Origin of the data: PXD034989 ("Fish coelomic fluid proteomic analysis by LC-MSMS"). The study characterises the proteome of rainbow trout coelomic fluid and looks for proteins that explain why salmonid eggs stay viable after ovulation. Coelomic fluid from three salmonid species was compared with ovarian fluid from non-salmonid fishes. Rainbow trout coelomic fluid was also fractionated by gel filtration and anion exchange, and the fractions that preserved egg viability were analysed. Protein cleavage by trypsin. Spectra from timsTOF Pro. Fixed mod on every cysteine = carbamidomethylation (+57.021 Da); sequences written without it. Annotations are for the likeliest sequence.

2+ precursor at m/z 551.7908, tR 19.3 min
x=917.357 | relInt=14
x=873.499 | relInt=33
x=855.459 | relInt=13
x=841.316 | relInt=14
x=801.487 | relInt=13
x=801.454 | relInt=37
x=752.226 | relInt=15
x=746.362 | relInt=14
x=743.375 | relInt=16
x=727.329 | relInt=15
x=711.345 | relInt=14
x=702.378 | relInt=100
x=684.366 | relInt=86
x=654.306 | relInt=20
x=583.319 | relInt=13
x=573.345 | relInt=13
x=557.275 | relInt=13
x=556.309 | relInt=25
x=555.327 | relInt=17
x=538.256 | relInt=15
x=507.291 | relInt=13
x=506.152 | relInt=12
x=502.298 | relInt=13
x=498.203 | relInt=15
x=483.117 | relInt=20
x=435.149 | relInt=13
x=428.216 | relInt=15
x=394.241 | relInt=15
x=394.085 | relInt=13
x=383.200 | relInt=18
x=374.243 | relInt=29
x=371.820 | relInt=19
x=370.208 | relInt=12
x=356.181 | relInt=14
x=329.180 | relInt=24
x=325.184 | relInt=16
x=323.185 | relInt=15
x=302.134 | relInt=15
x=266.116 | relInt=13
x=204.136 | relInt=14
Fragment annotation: y2 +GK 204.136 | y4 +GL 374.243 | y5 +Q 502.298 | y6 +A 573.345 | y7 +E 702.378 | y8 +V 801.454 | b3 +ETA 302.134 | y6-NH3 556.309 | y7-H2O 684.366 | y9-NH3 855.459 | b4-H2O 383.200 | b7-H2O 711.345 | int. VEAQ 428.216
Putative IDs:
  ETAVEAQGLGK, 99%
Chemical formula: C46H79N13O18; Share of listed intensity explained: 48%; Measured neutral mass: 1101.567 Da